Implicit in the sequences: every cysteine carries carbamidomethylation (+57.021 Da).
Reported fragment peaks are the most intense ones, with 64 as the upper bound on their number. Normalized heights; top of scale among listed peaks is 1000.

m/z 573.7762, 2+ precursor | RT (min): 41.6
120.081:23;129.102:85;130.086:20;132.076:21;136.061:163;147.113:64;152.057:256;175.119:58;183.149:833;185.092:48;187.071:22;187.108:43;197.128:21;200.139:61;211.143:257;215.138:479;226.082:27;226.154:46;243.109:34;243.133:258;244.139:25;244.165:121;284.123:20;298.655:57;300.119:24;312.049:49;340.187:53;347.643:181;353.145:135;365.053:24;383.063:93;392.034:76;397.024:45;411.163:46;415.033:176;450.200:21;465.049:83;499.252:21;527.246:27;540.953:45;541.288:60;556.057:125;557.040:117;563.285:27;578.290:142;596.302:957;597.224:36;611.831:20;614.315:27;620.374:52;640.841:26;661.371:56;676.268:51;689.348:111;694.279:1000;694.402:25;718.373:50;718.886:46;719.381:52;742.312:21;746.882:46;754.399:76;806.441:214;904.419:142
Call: IEPIPGES[+79.9663]PK
Estimated probability: 0.99
Elemental formula: C48H80N11O19P
Matched intensity: 66%
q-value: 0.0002
Protein match: Eukaryotic translation initiation factor 5B (EIF5B, O60841)
Location: 1161-1170
Neutral mass: 1145.538 Da
Order taken from the database: I1-E2, G6-E7
Marked peaks:
mz,ion
129.102,y_1-H2O
130.086,y_1-NH3
147.113,y_1
183.149,int(PI-CO)
187.071,int(GE)
211.143,int(PI)
215.138,a_2
226.154,y_2-H2O
243.133,b_2
244.139,b_2 isotope
244.165,y_2
284.123,int(PGE)
298.655,y_6-H3PO4^2+
340.187,b_3
347.643,y_6^2+
411.163,y_3
499.252,y_5-H3PO4
596.302,y_6-H3PO4
597.224,y_5
676.268,y_6-H2O
694.279,y_6
718.373,b_7-H2O
806.441,y_8-H3PO4
904.419,y_8

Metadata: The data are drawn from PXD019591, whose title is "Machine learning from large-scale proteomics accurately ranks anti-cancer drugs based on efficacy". The biological material was derived from Homo sapiens. Conditions of this sample: material: cancer cell line. The protease used was trypsin. Instrument and fragmentation method: Q Exactive Plus, HCD.